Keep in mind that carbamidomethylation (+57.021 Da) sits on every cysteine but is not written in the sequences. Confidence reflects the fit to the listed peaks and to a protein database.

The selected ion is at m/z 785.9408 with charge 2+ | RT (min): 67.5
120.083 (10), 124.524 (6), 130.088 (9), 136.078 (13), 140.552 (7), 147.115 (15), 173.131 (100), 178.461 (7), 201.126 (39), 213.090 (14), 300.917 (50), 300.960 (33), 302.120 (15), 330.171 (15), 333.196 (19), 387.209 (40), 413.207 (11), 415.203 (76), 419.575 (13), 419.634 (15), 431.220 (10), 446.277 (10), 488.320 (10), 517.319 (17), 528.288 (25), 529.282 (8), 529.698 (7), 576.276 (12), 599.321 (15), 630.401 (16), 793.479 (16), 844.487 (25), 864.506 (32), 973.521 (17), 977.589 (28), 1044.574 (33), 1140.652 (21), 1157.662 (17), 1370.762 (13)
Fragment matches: y1 = 147.115; y2 = 333.196; y3 = 446.277; y4 = 517.319; y5 = 630.401; y6 = 793.479; y7 = 864.506; y8 = 977.589; y9 = 1140.652; y11 = 1370.762; b2 = 201.126; b3 = 330.171; b4 = 431.220; y1-NH3 = 130.088; b4-H2O = 413.207; b5-H2O = 576.276; a2 = 173.131; imm Y = 136.078
Call: SIETYIAYIALWK 99%
Mods: none
Calculated monoisotopic mass: 1569.8443 Da
Mass error: +14.5 ppm
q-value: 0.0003
Neutral mass: 1569.867 Da
Order taken from the database: S1-I2

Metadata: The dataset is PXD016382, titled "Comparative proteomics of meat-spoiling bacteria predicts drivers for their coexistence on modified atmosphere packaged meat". enzyme=trypsin. Instrument used: Q Exactive HF-X. Fragmentation used: HCD.